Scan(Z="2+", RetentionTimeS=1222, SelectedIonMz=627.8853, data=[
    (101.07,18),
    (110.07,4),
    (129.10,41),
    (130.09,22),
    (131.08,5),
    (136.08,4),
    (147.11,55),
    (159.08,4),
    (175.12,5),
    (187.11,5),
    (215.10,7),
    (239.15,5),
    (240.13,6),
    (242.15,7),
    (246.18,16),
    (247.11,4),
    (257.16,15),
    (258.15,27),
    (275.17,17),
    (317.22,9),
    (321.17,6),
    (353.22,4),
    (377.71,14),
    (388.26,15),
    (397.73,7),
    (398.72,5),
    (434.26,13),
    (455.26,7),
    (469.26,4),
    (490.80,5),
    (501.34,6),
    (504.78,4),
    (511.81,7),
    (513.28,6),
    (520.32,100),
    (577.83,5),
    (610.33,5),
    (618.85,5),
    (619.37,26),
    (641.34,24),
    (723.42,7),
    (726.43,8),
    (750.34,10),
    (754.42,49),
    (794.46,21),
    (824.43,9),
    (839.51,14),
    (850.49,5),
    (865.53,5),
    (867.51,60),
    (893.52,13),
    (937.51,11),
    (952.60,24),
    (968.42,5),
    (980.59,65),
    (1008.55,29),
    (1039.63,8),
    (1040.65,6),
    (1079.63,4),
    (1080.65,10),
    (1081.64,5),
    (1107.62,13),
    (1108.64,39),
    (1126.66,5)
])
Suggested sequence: RQEVQLILQK
Certainty: 99%
Formula: C55H99N17O16; Error: +8.3 ppm
Peak labels: imm Q at 101.07, y_1-H2O at 129.10, y_1-NH3 at 130.09, y_1 at 147.11, internal-QL at 242.15, y_2-H2O at 257.16, y_2-NH3 at 258.15, y_2 at 275.17, b_5++ at 321.17, b_6++ at 377.71, y_3 at 388.26, b_7++ at 434.26, b_8++ at 490.80, y_4 at 501.34, b_4 at 513.28, prec-NH3++ at 619.37, b_5 at 641.34, a_6 at 726.43, b_6 at 754.42, a_7 at 839.51, b_7 at 867.51, y_8-H2O at 952.60, b_8 at 980.59, y_9-H2O at 1080.65, y_9-NH3 at 1081.64, b_9 at 1108.64

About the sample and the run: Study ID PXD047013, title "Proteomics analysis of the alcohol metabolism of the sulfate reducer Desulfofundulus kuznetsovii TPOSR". The material is from Desulfofundulus sp. TPOSR. Conditions of this sample: strain: TPOSR (DSM 110707); genome: GCF_011393055.1; material: cells; treatment: lactate (20 mM) as electron donor; time: mid-exponential phase. Proteolysis: trypsin. Instrument = Orbitrap Exploris 480; fragmentation = HCD.